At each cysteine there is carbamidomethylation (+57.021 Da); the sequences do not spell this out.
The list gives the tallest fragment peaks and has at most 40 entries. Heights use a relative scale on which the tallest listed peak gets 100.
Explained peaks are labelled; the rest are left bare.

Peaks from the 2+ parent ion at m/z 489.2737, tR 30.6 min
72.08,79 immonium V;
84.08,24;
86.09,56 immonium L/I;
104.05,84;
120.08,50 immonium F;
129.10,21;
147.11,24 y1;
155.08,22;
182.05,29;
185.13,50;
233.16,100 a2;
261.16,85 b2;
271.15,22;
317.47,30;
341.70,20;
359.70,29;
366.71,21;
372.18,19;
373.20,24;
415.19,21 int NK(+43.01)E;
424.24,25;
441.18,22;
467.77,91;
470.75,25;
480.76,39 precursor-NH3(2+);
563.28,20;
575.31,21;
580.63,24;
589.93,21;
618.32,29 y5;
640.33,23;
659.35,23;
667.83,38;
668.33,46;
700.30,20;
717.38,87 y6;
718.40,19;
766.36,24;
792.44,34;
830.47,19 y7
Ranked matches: {"FLVNK(+43.01)EGK": 0.85, "FLVNKEGK(+43.01)": 0.05}
Mods: carbamylation on K5; Chemical formula: C44H72N12O13; Share of listed intensity explained: 40%; Backbone bonds with an ion: 4 of 7; Protein: Glutathione peroxidase (L484_024694, W9RT74); Location: 137-144; Residues the ladder does not order: N4-G7

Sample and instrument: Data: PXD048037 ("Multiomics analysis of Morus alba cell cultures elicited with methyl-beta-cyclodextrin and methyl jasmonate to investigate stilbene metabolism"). Species: Morus alba. Experimental condition: material: suspension culture cells; extract: total protein, phenol extraction, tryptic digest. Proteolytic enzyme: trypsin. Fragmentation by CID; spectra measured on 6550 iFunnel Q-TOF LC/MS.